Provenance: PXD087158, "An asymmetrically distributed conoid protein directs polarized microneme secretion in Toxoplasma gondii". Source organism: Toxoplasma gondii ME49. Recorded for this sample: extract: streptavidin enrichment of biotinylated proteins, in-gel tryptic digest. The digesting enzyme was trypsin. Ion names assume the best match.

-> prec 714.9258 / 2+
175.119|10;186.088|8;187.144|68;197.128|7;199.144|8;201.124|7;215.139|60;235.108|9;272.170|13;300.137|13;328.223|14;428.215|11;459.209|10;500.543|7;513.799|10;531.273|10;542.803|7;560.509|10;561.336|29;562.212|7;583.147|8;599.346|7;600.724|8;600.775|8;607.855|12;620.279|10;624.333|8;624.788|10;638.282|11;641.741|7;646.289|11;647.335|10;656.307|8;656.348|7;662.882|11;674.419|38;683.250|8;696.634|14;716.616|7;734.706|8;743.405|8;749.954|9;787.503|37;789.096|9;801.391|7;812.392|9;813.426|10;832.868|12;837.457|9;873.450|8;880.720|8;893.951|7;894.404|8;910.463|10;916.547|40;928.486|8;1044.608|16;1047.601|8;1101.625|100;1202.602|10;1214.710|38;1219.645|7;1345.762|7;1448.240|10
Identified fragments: 175.119 -> y1 +R, 561.336 -> y5, 674.419 -> y6 +L, 787.503 -> y7 +L, 916.547 -> y8 +E, 1044.608 -> y9 +Q, 1101.625 -> y10 +G, 1214.710 -> y11 +L, 607.855 -> y11^2, 215.139 -> b2 +TL, 328.223 -> b3 +L, 513.799 -> y9-18^2, 542.803 -> y10-17^2, 599.346 -> y11-17^2, 197.128 -> b2-18, 624.333 -> b6-18, 187.144 -> a2, 186.088 -> internal GQ, 201.124 -> internal LS, 428.215 -> internal LGQE
Putative peptide: TLLGQELLSSVIR
Assignment confidence: 99%
Other contenders: n/a
Modified residues: none | Chemical formula: C63H113N17O20 | Error: +1.6 ppm | Protein: ATP synthase, putative (TGME49_226000, A0A125YRE3) | Taxon: Toxoplasma gondii | Order taken from the database: T1-L2, S9-I12